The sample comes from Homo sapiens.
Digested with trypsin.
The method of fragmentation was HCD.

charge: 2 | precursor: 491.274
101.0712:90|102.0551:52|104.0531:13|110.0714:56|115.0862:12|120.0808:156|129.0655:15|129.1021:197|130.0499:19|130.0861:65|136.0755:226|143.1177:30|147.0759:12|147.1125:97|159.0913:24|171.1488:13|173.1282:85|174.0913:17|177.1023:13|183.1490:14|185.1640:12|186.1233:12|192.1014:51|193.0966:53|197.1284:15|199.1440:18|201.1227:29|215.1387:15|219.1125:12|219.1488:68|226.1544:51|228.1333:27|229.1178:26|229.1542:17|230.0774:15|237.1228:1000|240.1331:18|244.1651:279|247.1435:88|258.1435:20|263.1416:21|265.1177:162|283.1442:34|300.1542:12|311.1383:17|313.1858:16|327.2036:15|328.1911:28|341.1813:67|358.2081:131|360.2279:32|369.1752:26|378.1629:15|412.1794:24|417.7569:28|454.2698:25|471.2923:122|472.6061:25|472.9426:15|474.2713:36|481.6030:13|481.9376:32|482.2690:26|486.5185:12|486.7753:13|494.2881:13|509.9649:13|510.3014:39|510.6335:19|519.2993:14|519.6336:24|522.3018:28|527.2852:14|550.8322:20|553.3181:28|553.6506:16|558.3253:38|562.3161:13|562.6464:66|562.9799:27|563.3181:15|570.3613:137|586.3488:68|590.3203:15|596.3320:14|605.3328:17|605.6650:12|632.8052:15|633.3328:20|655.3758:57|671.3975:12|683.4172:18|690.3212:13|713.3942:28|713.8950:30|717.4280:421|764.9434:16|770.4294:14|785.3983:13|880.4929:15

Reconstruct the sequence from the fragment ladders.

The neutral mass calculated from the precursor m/z 491.274 and charge 2+ is 980.533 Da.

y ladder from the C-terminus, baseline water + proton = 19.018:
y1 147.1125: +128.0947 = K
y2 244.1651: +97.0526 = P
y3 358.2081: +114.0430 = N
y4 471.2923: +113.0842 = L/I
y5 570.3613: +99.0690 = V
y6 717.4280: +147.0667 = F
y7 880.4929: +163.0649 = Y
What is left from the last y ion to MH+: 101.05 = T

The spectrum is assigned to TYFVINPK, calculated mass 980.533 Da. The steps do not tell L from I, so the letters chosen there are not shown by the ladders.

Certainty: 99%
Labelled peaks:
| m/z | ion |
|---|---|
| 237.1228 | a2 |
| 717.4280 | y6 |
| 244.1651 | y2 |
| 136.0755 | imm. Y |
| 129.1021 | y1-18 |
| 265.1177 | b2 |
| 120.0808 | imm. F |
| 570.3613 | y5 |
| 358.2081 | y3 |
| 471.2923 | y4 |
| 147.1125 | y1 |
| 247.1435 | int(FV) |
| 219.1488 | int(FV-28) |
| 341.1813 | y3-17 |
| 130.0861 | y1-17 |
| 226.1544 | y2-18 |
| 474.2713 | int(FVIN) |
| 283.1442 | int(YF-28) |
| 360.2279 | int(FVI) |
| 228.1333 | int(IN) |
| 482.2690 | precursor-18^2+ |
| 454.2698 | y4-17 |
| 311.1383 | int(YF) |
| 327.2036 | int(VIN) |
| 880.4929 | y7 |